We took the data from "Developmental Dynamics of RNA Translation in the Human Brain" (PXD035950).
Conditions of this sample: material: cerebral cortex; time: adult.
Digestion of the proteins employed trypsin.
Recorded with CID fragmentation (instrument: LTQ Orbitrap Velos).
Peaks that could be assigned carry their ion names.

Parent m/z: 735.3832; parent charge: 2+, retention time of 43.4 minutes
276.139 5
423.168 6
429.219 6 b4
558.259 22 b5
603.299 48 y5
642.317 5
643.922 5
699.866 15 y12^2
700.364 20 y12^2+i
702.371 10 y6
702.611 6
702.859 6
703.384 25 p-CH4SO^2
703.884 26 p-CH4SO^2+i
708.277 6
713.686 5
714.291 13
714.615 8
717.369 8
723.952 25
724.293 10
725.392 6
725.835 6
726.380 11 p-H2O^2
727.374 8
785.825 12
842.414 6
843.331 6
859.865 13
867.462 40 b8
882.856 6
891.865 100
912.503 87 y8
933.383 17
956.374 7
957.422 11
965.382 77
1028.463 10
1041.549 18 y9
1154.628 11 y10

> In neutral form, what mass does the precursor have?
1468.752 Da, where the mass equals 2 times (m/z − 1.00728).

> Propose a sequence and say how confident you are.
APM(ox)IEPLVPEETK - 99%